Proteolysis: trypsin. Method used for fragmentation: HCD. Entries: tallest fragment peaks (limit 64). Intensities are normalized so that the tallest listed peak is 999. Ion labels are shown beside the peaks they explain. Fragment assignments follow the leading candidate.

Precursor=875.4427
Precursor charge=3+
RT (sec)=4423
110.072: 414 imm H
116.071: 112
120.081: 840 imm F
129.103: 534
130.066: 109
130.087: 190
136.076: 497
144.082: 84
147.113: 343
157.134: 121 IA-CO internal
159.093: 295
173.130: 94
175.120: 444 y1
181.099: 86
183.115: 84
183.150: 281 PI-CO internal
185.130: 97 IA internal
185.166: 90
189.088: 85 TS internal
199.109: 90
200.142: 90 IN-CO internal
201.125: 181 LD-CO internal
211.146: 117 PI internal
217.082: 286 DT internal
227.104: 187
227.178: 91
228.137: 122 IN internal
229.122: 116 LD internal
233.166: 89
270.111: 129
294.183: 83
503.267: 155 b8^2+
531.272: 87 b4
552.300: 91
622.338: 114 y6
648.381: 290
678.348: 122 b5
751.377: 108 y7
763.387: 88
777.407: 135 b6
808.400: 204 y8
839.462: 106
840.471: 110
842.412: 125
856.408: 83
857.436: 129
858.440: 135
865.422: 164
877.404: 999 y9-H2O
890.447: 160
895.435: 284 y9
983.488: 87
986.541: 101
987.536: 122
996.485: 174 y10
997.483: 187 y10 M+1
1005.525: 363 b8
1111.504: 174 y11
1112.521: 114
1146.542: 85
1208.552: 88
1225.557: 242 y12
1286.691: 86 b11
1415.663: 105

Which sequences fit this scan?
FFVHFVLDPIAINDTSGEASFAAR, probability 99%

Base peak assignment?
mz=877.404; ion=y9-H2O; description=the last 9 residues (SGEASFAAR), charge 1+ after loss of water